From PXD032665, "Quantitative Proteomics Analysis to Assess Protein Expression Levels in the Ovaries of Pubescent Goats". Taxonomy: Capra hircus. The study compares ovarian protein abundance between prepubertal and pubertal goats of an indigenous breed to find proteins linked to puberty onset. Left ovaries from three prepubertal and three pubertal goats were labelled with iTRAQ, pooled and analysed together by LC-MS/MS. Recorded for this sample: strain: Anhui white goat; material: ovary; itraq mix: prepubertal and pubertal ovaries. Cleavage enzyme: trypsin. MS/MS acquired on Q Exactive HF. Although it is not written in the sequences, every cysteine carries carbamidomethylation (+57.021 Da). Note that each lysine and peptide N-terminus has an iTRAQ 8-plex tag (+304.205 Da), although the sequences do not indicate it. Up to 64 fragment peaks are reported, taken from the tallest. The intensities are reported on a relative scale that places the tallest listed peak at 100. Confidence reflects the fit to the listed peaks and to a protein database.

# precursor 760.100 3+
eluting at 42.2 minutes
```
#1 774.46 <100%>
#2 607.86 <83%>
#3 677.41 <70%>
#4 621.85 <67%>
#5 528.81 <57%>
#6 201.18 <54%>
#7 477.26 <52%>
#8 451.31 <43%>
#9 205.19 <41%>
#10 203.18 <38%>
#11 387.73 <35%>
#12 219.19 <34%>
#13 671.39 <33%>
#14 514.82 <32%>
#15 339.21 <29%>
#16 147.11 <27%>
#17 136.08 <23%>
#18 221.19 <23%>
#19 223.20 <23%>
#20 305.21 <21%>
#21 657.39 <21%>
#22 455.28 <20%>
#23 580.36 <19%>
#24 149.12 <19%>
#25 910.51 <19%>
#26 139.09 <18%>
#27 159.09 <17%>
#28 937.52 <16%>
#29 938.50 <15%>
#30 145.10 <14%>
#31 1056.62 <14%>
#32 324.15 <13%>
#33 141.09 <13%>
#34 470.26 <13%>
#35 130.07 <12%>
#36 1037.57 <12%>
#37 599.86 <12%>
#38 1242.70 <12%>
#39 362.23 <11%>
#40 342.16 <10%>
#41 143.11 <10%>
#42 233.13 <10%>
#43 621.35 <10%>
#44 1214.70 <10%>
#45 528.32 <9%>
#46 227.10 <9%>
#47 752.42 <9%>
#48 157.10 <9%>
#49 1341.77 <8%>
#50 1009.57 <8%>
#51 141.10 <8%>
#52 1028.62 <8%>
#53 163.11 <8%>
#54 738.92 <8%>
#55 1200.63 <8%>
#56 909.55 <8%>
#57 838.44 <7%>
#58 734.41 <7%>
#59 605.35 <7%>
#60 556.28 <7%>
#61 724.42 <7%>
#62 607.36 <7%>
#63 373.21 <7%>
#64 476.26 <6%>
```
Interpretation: GDKFWVYPPEK (99%)
PTMs: only the fixed ones | Chemical formula: C88[13C]21H164N23[15N]3O26 | Explained intensity: 50% | Bonds covered: 10 of 10 | Measured neutral mass: 2277.278 Da
Identified fragments:
774.46	y4
677.41	y3
621.85	b5++
528.81	b4++
477.26	b2
451.31	y1
387.73	y4++
671.39	b6++
339.21	y3++
136.08	imm Y
305.21	cleaved tag
455.28	b3++
580.36	y2
159.09	imm W
937.52	y5
1056.62	b4
324.15	internal-PPE
1242.70	b5
362.23	b1
1214.70	a5
227.10	internal-PE
1341.77	b6
1028.62	a4